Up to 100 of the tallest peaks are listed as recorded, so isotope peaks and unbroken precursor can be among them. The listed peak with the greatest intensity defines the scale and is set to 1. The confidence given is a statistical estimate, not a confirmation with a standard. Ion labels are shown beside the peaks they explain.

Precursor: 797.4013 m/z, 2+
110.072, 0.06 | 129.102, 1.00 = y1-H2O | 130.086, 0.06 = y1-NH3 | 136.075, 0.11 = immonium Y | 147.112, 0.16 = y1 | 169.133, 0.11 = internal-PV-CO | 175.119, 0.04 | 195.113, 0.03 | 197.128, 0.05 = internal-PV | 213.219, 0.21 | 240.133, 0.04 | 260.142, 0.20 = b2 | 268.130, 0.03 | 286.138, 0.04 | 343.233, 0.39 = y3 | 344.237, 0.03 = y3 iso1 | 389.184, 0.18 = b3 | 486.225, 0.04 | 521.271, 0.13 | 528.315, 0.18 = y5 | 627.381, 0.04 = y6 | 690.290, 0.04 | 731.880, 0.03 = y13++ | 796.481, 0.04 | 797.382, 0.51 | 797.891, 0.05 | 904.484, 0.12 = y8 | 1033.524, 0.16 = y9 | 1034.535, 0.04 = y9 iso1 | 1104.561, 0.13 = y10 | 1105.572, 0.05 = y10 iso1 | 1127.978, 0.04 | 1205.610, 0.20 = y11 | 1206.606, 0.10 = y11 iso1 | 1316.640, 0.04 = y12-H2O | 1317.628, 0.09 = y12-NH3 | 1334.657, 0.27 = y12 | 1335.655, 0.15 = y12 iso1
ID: MKETAENYVGQPVK
Assignment confidence: secure, 99%
Mods: none; Precursor mass error: +0.8 ppm; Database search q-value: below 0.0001; From protein: Uncharacterized protein (DPMN_167084, A0A9D4EY43); Location: 176-189; Species: Dreissena polymorpha; Neutral mass: 1592.788 Da; Residues whose order the peaks leave open: N7-Y8, G10-Q11, P12-V13

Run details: The sample is from Dreissena polymorpha. Enzyme: trypsin. Which instrument? Q Exactive.